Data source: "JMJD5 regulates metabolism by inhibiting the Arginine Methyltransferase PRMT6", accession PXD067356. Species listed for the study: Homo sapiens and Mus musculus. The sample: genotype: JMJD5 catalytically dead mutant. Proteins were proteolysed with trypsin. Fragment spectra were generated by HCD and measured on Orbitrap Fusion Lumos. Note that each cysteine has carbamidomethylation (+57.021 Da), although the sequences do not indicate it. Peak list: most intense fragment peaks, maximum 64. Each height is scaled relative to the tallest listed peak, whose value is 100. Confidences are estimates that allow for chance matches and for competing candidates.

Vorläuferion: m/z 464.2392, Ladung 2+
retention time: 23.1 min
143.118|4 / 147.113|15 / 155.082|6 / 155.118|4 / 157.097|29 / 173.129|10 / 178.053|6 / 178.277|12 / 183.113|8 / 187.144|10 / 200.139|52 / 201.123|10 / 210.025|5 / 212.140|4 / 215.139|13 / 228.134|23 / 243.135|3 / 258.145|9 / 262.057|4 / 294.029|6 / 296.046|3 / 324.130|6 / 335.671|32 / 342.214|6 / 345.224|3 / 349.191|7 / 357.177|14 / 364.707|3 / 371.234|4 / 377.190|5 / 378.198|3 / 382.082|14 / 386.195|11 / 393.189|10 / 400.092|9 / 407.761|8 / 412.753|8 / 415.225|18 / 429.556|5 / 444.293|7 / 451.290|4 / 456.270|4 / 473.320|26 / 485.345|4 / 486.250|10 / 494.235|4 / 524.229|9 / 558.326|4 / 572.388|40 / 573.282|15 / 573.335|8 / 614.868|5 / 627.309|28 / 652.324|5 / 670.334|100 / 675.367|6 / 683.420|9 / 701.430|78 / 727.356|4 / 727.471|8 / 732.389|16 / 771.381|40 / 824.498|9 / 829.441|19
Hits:
1. [+43.0058]-ITPSHAMK 85%
Modifications: carbamylation on the N-terminus
Calculated mass: 926.4644 Da
Explained intensity: 34%
Cleavages seen: 6 of 7
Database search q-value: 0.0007
Neutral mass: 926.464 Da
Stretches of unproven order: A6-M7
Peak assignments:
| m/z | ion |
|---|---|
| 147.113 | y1 |
| 349.191 | y3 |
| 486.250 | y4 |
| 573.282 | y5 |
| 670.334 | y6 |
| 335.671 | y6^2 |
| 771.381 | y7 |
| 386.195 | y7^2 |
| 157.097 | b1 |
| 258.145 | b2 |
| 652.324 | y6-H2O |
| 377.190 | y7-H2O^2 |
| 393.189 | int(PSHA) |
| 524.229 | int(PSHAM) |